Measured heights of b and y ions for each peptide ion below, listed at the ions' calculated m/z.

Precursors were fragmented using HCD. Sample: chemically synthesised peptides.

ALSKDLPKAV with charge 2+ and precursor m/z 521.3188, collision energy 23
118.086|5 <y1>
185.128|31 <b2>
189.123|33 <y2>
272.160|6 <b3>
317.218|5 <y3>
363.213|1 <b7²⁺>
385.742|4 <y7²⁺>
400.255|3 <b4>
414.271|26 <y4>
427.261|27 <b8²⁺>
429.258|48 <y8²⁺>
462.779|100 <b9²⁺>
485.800|10 <y9²⁺>
515.282|18 <b5>
527.355|15 <y5>
628.366|42 <b6>
642.382|17 <y6>
725.419|10 <b7>
770.477|6 <y7>
853.514|31 <b8>
857.509|35 <y8>
924.551|2 <b9>

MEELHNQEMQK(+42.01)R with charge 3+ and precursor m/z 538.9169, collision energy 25
175.119|2 <y1>
261.090|17 <b2>
302.665|2 <y4²⁺>
345.224|4 <y2>
377.663|2 <b6²⁺>
390.133|3 <b3>
431.216|1 <y6²⁺>
441.692|4 <b7²⁺>
473.283|9 <y3>
488.237|2 <y7²⁺>
506.214|9 <b8²⁺>
556.767|13 <y8²⁺>
571.734|1 <b9²⁺>
604.324|16 <y4>
613.309|14 <y9²⁺>
640.276|2 <b5>
677.830|74 <y10²⁺>
742.352|100 <y11²⁺>
754.319|1 <b6>
861.425|3 <y6>
882.377|2 <b7>
975.468|4 <y7>
1011.420|3 <b8>

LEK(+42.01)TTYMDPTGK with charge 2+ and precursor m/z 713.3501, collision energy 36
147.113|4 <y1>
204.134|19 <y2>
243.134|10 <b2>
305.182|12 <y3>
402.235|100 <y4>
413.239|16 <b3>
514.287|1 <b4>
517.262|16 <y5>
648.302|14 <y6>
811.365|14 <y7>
912.413|19 <y8>
1013.461|21 <y9>
1183.566|6 <y10>
1312.609|1 <y11>

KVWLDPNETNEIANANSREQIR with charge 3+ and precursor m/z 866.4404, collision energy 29
175.119|2 <y1>
228.171|4 <b2>
414.250|4 <b3>
416.262|1 <y3>
527.334|5 <b4>
636.344|2 <y11²⁺>
642.361|14 <b5>
757.887|1 <y13²⁺>
808.411|4 <y14²⁺>
872.932|1 <y15²⁺>
929.954|2 <y16²⁺>
978.480|100 <y17²⁺>
1035.994|30 <y18²⁺>
1092.536|19 <y19²⁺>
1185.575|28 <y20²⁺>
1235.109|7 <y21²⁺>

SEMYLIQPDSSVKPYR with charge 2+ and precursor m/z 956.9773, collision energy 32
175.119|5 <y1>
217.082|28 <b2>
348.122|45 <b3>
435.235|23 <y3>
511.186|29 <b4>
524.775|5 <y9²⁺>
563.330|7 <y4>
588.804|2 <y10²⁺>
624.270|25 <b5>
645.346|3 <y11²⁺>
662.398|2 <y5>
701.888|2 <y12²⁺>
737.354|6 <b6>
749.430|2 <y6>
783.420|3 <y13²⁺>
836.462|23 <y7>
848.940|2 <y14²⁺>
865.412|2 <b7>
951.489|5 <y8>
1048.542|100 <y9>
1176.601|48 <y10>
1289.685|32 <y11>
1402.769|11 <y12>
1565.832|3 <y13>

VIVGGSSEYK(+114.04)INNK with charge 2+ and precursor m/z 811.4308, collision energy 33
147.113|7 <y1>
213.160|100 <b2>
261.156|13 <y2>
312.228|6 <b3>
375.199|37 <y3>
488.283|31 <y4>
555.283|3 <y8²⁺>
598.799|3 <y9²⁺>
627.310|4 <y10²⁺>
655.820|12 <y11²⁺>
705.355|16 <y12²⁺>
730.421|23 <y5>
893.484|33 <y6>
1022.527|16 <y7>
1109.559|20 <y8>
1196.591|14 <y9>
1253.612|19 <y10>
1310.634|60 <y11>
1409.702|37 <y12>

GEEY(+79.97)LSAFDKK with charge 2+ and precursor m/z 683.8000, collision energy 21
147.113|18 <y1>
187.071|26 <b2>
275.208|88 <y2>
316.114|9 <b3>
390.235|21 <y3>
526.247|16 <y8²⁺>
537.303|24 <y4>
559.144|32 <b4>
590.768|100 <y9²⁺>
608.340|21 <y5>
655.289|11 <y10²⁺>
672.228|33 <b5>
695.372|55 <y6>
759.260|17 <b6>
808.456|36 <y7>
830.297|11 <b7>
977.365|16 <b8>
1051.486|22 <y8>
1092.392|61 <b9>
1180.529|17 <y9>
1220.487|11 <b10>